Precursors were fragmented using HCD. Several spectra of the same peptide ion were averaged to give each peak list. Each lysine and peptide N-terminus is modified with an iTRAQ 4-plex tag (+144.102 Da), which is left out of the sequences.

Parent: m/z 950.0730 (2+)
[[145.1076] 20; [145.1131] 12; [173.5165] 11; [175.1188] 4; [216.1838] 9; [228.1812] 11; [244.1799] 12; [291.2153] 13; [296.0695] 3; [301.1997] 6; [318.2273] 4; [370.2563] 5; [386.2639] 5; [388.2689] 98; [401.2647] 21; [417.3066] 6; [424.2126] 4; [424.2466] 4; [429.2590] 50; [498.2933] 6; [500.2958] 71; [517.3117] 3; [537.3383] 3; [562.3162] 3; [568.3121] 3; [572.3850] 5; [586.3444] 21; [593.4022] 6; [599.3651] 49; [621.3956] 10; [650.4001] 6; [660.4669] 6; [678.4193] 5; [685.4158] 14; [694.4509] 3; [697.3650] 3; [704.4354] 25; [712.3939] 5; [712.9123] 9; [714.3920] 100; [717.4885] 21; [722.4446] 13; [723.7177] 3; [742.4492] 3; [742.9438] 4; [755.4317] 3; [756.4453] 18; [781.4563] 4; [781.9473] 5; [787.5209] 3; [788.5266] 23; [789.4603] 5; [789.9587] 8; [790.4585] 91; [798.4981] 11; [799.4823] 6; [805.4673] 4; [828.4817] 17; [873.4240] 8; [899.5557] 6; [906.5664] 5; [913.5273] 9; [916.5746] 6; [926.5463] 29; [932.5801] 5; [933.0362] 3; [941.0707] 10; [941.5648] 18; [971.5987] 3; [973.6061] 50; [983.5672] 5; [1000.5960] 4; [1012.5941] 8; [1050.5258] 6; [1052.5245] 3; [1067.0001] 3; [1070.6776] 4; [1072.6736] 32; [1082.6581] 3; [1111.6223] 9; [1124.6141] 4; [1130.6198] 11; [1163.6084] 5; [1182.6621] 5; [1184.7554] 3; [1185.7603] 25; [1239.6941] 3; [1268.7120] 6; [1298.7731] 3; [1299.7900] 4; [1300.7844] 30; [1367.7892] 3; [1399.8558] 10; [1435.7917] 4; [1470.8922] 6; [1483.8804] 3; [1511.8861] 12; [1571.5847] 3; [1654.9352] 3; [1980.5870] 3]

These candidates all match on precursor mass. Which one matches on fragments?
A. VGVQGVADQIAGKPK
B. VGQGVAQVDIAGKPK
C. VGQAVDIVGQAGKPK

C (VGQAVDIVGQAGKPK).

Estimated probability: 99%
Peak identities:
m/z 145.1076: intact tag
m/z 216.1838: a(1)
m/z 244.1799: b(1)
m/z 291.2153: y(1)
m/z 301.1997: b(2)
m/z 370.2563: y(2)-H2O
m/z 388.2689: y(2)
m/z 401.2647: a(3)
m/z 429.2590: b(3)
m/z 500.2958: b(4)
m/z 599.3651: b(5)
m/z 660.4669: y(3)
m/z 697.3650: b(6)-NH3
m/z 714.3920: b(6)
m/z 717.4885: y(4)
m/z 756.4453: b(13)++
m/z 788.5266: y(5)
m/z 899.5557: y(6)-NH3
m/z 926.5463: b(8)
m/z 941.0707: precursor-H2O++
m/z 941.5648: precursor-NH3++
m/z 973.6061: y(7)
m/z 983.5672: b(9)
m/z 1072.6736: y(8)
m/z 1111.6223: b(10)
m/z 1182.6621: b(11)
m/z 1185.7603: y(9)
m/z 1239.6941: b(12)
m/z 1300.7844: y(10)
m/z 1399.8558: y(11)
m/z 1470.8922: y(12)
m/z 1483.8804: a(13)
m/z 1511.8861: b(13)